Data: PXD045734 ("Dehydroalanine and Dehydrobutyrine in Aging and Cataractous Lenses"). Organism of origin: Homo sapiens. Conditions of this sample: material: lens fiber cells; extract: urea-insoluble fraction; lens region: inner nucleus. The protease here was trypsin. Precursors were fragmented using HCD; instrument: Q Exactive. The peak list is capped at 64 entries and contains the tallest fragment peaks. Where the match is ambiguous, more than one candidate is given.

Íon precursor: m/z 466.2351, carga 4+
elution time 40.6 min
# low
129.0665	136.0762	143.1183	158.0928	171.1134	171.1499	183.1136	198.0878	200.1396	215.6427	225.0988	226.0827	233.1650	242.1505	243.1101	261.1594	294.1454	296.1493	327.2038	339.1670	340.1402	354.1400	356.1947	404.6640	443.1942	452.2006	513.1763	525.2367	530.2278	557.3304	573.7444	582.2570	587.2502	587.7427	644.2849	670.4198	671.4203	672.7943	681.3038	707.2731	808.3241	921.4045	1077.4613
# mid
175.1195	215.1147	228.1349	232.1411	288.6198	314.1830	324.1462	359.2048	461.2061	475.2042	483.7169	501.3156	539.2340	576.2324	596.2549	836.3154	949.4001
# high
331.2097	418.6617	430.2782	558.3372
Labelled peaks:
129.07 → int GA
143.12 → int LG-CO
158.09 → y1-NH3
171.11 → int LG
175.12 → y1
200.14 → int NL-CO
215.11 → y2-NH3
215.64 → y4²⁺
228.13 → int NL
232.14 → y2
242.15 → int LQ
243.11 → int QN
288.62 → b4²⁺
296.15 → a2
314.18 → y3-NH3
324.15 → b2
327.20 → int GAVV
331.21 → y3
354.14 → b5²⁺
356.19 → int LQN
418.66 → b6²⁺
430.28 → y4
443.19 → b3-H2O
461.21 → b3
475.20 → b7²⁺
501.32 → y5
513.18 → int HDME
530.23 → b8-H2O²⁺
539.23 → b8²⁺
558.34 → y6
576.23 → b4
587.25 → b9-H2O²⁺
587.74 → b9-NH3²⁺
596.25 → b9²⁺
644.28 → b10-NH3²⁺
671.42 → y7
672.79 → b11-NH3²⁺
681.30 → b11²⁺
707.27 → b5
808.32 → a6
836.32 → b6
921.40 → a7
949.40 → b7
1077.46 → b8
Suggested sequence: HWHDMELQNLGAVVGR - 99%
Elemental formula: C81H124N26O23S
Monoisotopic mass: 1860.9053 Da
Precursor mass error: +3.2 ppm
Explained intensity: 86%
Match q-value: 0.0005
Protein: Phakinin (BFSP2, Q13515)
Position in protein: 354-369
Protein's organism: Homo sapiens
Precursor neutral mass: 1860.911 Da
Order not fixed by the main ion series: H1-W2